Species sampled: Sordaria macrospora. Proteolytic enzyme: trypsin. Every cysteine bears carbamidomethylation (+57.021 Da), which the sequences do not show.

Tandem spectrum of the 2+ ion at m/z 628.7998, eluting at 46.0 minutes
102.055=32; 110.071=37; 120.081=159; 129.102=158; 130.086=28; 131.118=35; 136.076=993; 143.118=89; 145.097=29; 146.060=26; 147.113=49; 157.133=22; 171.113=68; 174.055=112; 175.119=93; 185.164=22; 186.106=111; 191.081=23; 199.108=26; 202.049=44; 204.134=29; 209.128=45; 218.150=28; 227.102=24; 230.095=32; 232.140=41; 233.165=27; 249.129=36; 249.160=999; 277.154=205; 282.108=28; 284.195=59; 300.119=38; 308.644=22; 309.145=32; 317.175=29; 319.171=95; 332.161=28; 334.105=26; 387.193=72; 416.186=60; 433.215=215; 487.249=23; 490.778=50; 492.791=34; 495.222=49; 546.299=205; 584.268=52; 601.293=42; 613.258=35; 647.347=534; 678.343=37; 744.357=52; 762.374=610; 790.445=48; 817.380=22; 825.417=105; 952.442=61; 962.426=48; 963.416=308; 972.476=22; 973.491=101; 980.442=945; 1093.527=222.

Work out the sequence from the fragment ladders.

The uncharged mass of the precursor at m/z 628.7998 (2+) is 1255.585 Da.

y series, C-terminal residue first, counted from water plus a proton (19.018):
y1 175.119: +156.101 = R
y2 232.140: +57.021 = G
y3 319.171: +87.031 = S
y4 433.215: +114.044 = N
y5 546.299: +113.084 = L/I
y6 647.347: +101.048 = T
y7 762.374: +115.027 = D
y(n) 980.442: +218.068 = a gap (could be A + M(+15.99), or M + S, in either order)
y(n) 1093.527: +113.085 = L/I
Going from the last y ion to the whole peptide (MH+): 163.07 = Y

Starting from a proton (1.007), the b series reads from the N-terminus:
b2 277.154: +276.147 = a gap (could be L/I + Y, in either order)
b(n) 495.222: +218.068 = a gap (could be A + M(+15.99), or M + S, in either order)

Putting the steps together: YL(218.068 Da)DTLNSGR. This is not a full sequence. L is written for L/I.

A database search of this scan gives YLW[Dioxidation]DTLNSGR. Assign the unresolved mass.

The gap of 218.068 is W[Dioxidation], calculated 218.069.
Peptide mass: 1255.583 Da (calculated).

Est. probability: 90%
Explained peaks: a2 = 249.160; Imm-Y = 136.076; y8 = 980.442; y7 = 762.374; y6 = 647.347; y8-NH3 = 963.416; y9 = 1093.527; y4 = 433.215; b2 = 277.154; y5 = 546.299; y3 = 319.171; y1 = 175.119; y4-NH3 = 416.186; y7-H2O = 744.357; b3 = 495.222; y8-H2O = 962.426; y2 = 232.140; int. LW[Dioxidation] = 332.161; int. W[Dioxidation]D = 334.105